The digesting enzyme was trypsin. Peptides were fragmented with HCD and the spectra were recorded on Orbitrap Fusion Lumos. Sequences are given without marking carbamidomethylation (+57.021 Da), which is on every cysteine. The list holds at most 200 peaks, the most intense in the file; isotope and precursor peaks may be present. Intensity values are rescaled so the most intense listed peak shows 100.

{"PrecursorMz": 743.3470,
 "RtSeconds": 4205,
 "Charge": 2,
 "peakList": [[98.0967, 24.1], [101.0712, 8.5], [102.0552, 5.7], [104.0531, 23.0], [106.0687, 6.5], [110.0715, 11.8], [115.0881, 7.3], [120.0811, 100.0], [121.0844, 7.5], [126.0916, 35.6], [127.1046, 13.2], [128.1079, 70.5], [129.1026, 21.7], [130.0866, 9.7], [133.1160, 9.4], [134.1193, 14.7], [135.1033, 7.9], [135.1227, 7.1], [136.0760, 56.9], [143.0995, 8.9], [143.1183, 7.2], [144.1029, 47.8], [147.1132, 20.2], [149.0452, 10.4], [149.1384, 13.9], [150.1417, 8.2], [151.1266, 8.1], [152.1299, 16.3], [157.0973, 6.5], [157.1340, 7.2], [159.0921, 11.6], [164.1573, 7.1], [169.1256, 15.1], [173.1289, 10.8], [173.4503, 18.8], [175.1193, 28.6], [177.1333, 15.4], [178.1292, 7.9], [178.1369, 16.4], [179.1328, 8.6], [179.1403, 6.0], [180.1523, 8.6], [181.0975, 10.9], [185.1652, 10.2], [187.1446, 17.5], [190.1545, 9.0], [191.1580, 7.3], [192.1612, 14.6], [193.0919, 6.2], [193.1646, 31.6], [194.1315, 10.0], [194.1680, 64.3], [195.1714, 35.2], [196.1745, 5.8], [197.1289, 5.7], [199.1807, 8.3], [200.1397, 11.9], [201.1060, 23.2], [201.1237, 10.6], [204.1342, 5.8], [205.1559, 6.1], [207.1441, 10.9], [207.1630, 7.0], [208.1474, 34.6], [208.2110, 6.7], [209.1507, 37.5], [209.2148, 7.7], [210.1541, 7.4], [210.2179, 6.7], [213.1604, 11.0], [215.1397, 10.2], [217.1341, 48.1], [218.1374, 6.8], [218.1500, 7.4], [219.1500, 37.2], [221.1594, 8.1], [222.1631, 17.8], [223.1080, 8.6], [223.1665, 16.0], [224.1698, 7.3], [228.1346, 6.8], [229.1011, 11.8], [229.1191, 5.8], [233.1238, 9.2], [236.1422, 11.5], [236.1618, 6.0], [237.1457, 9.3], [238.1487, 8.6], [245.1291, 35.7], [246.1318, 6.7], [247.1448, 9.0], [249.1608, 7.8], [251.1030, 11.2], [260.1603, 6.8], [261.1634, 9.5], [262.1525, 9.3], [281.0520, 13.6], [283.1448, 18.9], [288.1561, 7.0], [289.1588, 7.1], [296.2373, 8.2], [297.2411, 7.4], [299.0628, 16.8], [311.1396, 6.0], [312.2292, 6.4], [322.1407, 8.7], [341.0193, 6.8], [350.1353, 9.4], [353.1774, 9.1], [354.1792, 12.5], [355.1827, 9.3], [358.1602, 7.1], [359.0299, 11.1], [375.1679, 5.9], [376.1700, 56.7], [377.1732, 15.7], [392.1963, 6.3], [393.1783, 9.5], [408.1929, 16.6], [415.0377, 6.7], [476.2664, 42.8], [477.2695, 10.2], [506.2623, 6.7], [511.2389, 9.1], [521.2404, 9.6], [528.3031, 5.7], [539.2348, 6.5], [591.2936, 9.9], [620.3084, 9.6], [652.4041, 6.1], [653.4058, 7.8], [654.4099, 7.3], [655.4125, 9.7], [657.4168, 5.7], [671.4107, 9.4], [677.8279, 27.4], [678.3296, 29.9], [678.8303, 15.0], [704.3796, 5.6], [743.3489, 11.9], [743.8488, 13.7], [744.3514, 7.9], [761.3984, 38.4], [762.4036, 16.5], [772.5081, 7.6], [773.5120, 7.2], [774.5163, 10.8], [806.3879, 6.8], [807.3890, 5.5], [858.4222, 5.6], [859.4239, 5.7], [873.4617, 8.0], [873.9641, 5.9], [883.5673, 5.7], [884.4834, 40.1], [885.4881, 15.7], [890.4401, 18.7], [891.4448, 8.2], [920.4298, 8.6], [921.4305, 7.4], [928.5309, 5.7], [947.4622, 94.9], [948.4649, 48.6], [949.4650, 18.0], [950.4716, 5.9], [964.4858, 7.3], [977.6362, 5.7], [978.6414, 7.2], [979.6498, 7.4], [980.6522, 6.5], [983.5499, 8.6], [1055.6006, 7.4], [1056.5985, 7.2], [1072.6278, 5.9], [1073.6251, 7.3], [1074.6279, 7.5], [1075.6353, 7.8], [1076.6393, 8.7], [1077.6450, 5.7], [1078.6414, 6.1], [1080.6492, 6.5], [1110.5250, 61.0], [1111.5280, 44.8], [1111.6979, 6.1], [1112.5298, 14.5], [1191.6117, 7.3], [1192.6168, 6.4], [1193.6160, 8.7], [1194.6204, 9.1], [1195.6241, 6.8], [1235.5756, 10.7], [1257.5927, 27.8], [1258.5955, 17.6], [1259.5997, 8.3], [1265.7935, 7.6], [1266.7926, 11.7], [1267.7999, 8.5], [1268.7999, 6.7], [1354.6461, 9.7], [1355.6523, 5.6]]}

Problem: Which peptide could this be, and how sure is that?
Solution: MPFYGEGLDGLMR (prob. 0.99)

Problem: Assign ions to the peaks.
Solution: 120.08 [immonium F], 947.46 [y9+], 1110.53 [y10+], 136.08 [immonium Y], 376.17 [b3+], 948.46 [y9+ M+1], 1111.53 [y10+ M+1], 476.27 [y4+], 761.40 [y7+], 678.33 [y12++ M+1], 175.12 [y1+], 1257.59 [y11+], 677.83 [y12++], 201.11 [a2+], 104.05 [immonium M], 890.44 [y8+], 949.47 [y9+ M+2], 1258.60 [y11+ M+1], 408.19 [PFY internal], 762.40 [y7+ M+1], 377.17 [b3+ M+1], 678.83 [y12++ M+2], 1112.53 [y10+ M+2], 743.85 [prec++ M+1], 743.35 [prec++], 229.10 [b2+], 477.27 [y4+ M+1], 591.29 [y5+], 1354.65 [y12+], 350.14 [YGE internal], 511.24 [a4+], 1259.60 [y11+ M+2], 891.44 [y8+ M+1], 744.35 [prec++ M+2], 121.08 [immonium F M+1], 358.16 [b3-H2O+], 539.23 [b4+], 950.47 [y9+ M+3], 102.06 [immonium E], 1355.65 [y12+ M+1], 704.38 [y6+]

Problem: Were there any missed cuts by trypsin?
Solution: Count: 0.

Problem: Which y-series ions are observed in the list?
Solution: y1, y4, y5, y6, y7, y8, y9, y10, y11 and y12.

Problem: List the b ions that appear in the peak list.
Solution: b2, b3 and b4.